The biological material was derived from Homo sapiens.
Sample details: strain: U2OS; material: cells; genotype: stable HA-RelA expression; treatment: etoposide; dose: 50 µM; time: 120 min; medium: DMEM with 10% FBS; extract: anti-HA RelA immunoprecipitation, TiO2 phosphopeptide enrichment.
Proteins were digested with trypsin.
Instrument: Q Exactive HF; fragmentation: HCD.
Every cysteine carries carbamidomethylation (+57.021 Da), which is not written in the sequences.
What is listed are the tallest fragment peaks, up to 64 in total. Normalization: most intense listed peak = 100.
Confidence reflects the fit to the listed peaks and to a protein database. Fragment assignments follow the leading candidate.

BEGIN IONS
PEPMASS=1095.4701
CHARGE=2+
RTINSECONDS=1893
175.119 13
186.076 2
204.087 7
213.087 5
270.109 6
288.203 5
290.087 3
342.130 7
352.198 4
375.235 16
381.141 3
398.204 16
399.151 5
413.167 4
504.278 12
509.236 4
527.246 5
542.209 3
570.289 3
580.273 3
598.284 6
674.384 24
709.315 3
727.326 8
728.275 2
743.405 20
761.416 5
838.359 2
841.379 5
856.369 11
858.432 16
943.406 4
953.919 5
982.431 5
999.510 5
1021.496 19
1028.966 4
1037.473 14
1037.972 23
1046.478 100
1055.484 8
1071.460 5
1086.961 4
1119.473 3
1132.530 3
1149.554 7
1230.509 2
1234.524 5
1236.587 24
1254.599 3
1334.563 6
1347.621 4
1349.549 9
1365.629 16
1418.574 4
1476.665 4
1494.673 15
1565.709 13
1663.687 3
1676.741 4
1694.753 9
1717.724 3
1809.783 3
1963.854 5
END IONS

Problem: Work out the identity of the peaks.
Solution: y1 +R 175.12; y2 +L 288.20; y3 +S 375.24; y4 +E 504.28; y6 +GI 674.38; y7 +S[+79.9663] 841.38; y9 +YD 1119.47; y11 +SQ 1334.56; y14 +AEE 1663.69; b4 398.20; b5 +E 527.25; b6 +A 598.28; b7 +E 727.33; b8 +E 856.37; b9 +S 943.41; b10 +Q 1071.46; b11 +Y 1234.52; b12 +D 1349.55; y7-H3PO4 743.41; y8-H3PO4 858.43; y9-H3PO4 1021.50; y10-H3PO4 1149.55; y10-NH3 1230.51; y11-H3PO4 1236.59; y12-H3PO4 1365.63; y13-H3PO4 1494.67; y14-H3PO4 1565.71; y15-H3PO4 1694.75; y16-H3PO4 1809.78; y17-H3PO4²⁺ 953.92; y18-H3PO4 1963.85; y18-H3PO4²⁺ 982.43; b5-H2O 509.24; b6-H2O 580.27; b7-H2O 709.32; b8-H2O 838.36; b13-H3PO4 1418.57; b16-H3PO4 1717.72; a6 570.29; precursor-H3PO4²⁺ 1046.48; precursor-NH3²⁺ 1086.96; int(PD) 213.09; int(GPD) 270.11; int(PDE) 342.13; int(GPDE) 399.15; int(PDEA) 413.17; int(PDEAE) 542.21

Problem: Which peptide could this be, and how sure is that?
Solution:
1. KGPDEAEESQYDS[+79.9663]GIESLR [high]

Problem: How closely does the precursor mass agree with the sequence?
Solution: The expected m/z is 1095.4654, making the error +4.3 ppm.

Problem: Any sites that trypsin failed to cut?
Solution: 1 in total, after K1.

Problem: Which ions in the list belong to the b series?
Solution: b4, b5, b6, b7, b8, b9, b10, b11 and b12.

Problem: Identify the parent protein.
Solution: NF-kappa-B inhibitor epsilon (NFKBIE, O00221), residues 145 to 163.